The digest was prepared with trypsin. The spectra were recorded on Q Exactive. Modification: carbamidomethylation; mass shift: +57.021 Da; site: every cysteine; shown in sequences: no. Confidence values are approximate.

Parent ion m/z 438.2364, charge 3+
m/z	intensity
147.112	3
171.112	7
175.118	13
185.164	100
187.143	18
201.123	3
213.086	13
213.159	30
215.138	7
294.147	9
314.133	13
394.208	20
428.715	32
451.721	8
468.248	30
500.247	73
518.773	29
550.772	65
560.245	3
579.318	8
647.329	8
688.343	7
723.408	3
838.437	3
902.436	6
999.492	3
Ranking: {"VITPDVKEHM(ox)K": "confident"}
Precursor mass error: +1.3 ppm | Residues the ladder does not order: V1-I2, E8-H9
Assigned peaks: y1 (147.112), y2 (294.147), y4 (560.245), y5 (688.343), y6^2+ (394.208), y7 (902.436), y7^2+ (451.721), y8 (999.492), y8^2+ (500.247), y9^2+ (550.772), b2 (213.159), y6-CH4SO (723.408), y7-CH4SO (838.437), y8-CH4SO^2+ (468.248), y9-CH4SO^2+ (518.773), a2 (185.164), internal-IT-CO (187.143), internal-PD (213.086), internal-IT (215.138), internal-TPD (314.133)